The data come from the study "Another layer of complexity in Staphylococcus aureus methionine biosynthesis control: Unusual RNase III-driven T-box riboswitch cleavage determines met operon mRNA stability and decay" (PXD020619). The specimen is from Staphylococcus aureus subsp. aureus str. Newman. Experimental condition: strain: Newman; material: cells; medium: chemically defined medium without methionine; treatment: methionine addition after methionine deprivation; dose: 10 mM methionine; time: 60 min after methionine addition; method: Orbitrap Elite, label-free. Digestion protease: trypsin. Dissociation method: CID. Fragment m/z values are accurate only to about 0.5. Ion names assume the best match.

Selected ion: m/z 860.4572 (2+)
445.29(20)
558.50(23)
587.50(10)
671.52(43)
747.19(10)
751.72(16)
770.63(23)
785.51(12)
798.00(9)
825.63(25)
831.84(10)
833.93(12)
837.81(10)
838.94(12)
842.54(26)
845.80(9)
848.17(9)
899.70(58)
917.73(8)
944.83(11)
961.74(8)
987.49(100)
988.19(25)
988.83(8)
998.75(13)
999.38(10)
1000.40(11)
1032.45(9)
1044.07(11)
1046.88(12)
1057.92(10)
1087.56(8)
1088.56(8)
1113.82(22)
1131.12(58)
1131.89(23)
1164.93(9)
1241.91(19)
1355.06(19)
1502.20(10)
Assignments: 445.29 y4, 558.50 y5, 671.52 y6, 751.72 y13^2, 770.63 y7, 899.70 y8, 998.75 y9, 1113.82 y10, 1241.91 y11, 1355.06 y12
Likeliest peptide: W[Dioxidation]FLQDVEVLINGVR (prob. 90%)
Theoretical neutral mass: 1718.8992 Da
Error: +0.4 ppm
Intensity explained: 34%
Observed mass: 1718.900 Da
Stretches of unproven order: N11-R14